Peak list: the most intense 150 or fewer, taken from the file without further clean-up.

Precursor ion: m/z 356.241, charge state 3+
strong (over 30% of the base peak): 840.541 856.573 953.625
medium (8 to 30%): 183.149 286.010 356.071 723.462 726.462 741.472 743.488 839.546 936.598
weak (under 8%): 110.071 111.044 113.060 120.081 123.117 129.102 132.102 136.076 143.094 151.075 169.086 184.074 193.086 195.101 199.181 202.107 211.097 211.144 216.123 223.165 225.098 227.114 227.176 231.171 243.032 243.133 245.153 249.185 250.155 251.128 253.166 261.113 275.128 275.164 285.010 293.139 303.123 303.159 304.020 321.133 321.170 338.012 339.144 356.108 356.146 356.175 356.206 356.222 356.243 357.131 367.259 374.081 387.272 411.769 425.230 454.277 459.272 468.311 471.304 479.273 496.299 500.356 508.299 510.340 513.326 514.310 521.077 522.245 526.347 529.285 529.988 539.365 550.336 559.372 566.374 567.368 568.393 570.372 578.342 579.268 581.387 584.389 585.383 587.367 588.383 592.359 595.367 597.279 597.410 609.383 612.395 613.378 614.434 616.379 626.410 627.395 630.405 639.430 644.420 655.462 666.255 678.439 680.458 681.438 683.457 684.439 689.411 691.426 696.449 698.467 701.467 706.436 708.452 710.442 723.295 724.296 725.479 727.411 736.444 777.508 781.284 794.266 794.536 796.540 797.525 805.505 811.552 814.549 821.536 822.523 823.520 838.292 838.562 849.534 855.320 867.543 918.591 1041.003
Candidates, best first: {"LPLSRIRVI": "high, 99%"}
Modifications: none; Calculated mass: 1065.7022 Da; Explained intensity: 49%; Bond coverage: 7 of 8; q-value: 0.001; Taxon: Homo sapiens; Order not fixed by the main ion series: S4-R5
Peak annotations: {"132.10": "y1+", "183.15": "a2+", "211.14": "b2+", "231.17": "y2+", "356.24": "precursor+++", "387.27": "y3+", "454.28": "int. PLSR", "468.31": "b8++", "500.36": "y4+", "513.33": "int. SRIR", "550.34": "b5-NH3+", "639.43": "y5-NH3+", "723.46": "int. PLSRIR", "725.48": "y6-H2O+", "726.46": "y6-NH3+", "743.49": "y6+", "838.56": "y7-H2O+", "839.55": "y7-NH3+", "856.57": "y7+", "918.59": "b8-NH3+", "936.60": "y8-NH3+", "953.63": "y8+"}

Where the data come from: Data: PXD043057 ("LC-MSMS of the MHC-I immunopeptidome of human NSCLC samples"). The material is from Homo sapiens. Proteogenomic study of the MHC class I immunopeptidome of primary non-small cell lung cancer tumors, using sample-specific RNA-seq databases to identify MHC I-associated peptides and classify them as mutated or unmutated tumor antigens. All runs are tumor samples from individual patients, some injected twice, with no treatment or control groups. These are peptides measured without any protease digest. Acquisition was done on orbitrap.